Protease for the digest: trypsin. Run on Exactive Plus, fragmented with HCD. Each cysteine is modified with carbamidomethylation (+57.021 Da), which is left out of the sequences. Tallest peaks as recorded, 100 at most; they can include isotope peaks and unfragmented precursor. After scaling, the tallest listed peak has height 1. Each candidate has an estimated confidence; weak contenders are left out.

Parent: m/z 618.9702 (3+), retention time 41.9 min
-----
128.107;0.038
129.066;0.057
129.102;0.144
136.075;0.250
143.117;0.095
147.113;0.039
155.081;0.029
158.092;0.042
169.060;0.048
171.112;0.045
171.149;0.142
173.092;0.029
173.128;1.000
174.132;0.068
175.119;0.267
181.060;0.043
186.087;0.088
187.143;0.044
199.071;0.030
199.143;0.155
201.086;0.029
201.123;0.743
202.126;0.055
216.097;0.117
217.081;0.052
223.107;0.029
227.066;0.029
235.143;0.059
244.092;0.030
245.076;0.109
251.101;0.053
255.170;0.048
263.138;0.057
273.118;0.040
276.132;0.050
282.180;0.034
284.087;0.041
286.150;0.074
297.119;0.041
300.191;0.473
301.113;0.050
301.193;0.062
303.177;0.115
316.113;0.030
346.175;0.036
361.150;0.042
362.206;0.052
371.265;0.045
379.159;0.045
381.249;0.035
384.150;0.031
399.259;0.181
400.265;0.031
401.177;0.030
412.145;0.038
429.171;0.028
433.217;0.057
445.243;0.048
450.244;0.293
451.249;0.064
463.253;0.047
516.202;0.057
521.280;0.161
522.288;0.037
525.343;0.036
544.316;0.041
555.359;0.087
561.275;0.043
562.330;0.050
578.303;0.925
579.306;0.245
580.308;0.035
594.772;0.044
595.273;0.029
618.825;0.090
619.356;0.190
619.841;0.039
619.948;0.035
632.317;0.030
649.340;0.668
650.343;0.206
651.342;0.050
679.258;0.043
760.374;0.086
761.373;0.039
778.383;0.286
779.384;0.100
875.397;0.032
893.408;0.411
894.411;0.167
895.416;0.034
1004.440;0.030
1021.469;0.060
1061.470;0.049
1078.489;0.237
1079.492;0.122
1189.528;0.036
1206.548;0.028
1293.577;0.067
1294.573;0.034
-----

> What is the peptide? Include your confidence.
TVVVYSQGQDEAGAFQR 99%

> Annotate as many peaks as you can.
175.12 y1, 303.18 y2, 450.24 y3, 521.28 y4, 578.30 y5, 649.34 y6, 778.38 y7, 893.41 y8, 1021.47 y9, 1078.49 y10, 1293.58 y12, 201.12 b2, 300.19 b3, 399.26 b4, 158.09 y1-NH3, 286.15 y2-NH3, 433.22 y3-NH3, 561.28 y5-NH3, 632.32 y6-NH3, 875.40 y8-H2O, 1004.44 y9-NH3, 1061.47 y10-NH3, 594.77 y11-H2O++, 282.18 b3-H2O, 381.25 b4-H2O, 544.32 b5-H2O, 1189.53 b11-NH3, 173.13 a2, 371.27 a4, 129.07 int AG, 171.15 int VV-CO, 173.09 int EA-CO, 186.09 int QG, 199.14 int VV, 201.09 int EA, 216.10 int SQ, 217.08 int DE-CO, 223.11 int YS-CO, 227.07 int DE-H2O, 235.14 int VY-CO, 244.09 int QD, 245.08 int DE, 251.10 int YS, 263.14 int VY, 273.12 int SQG, 276.13 int FQ, 301.11 int GQD, 316.11 int DEA, 361.15 int YSQ-H2O, 362.21 int VVY, 379.16 int YSQ, 401.18 int SQGQ, 429.17 int QGQD, 136.08 immonium Y, 174.13 a2 13C, 202.13 b2 13C, 301.19 b3 13C, 400.27 b4 13C, 451.25 y3 13C, 522.29 y4 13C, 579.31 y5 13C, 580.31 y5 13C2, 595.27 y11-H2O++ 13C, 650.34 y6 13C, 651.34 y6 13C2, 779.38 y7 13C, 894.41 y8 13C, 895.42 y8 13C2, 1079.49 y10 13C, 1294.57 y12 13C

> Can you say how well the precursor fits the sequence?
From the calculated m/z, 618.9709, an error of -1.1 ppm follows.

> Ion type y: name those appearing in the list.
y1, y2, y3, y4, y5, y6, y7, y8, y9, y10 and y12.

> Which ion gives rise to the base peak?
The signal at m/z 173.128 is annotated a2: the first 2 residues (TV), charge 1+, minus CO.

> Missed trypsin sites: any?
None were missed.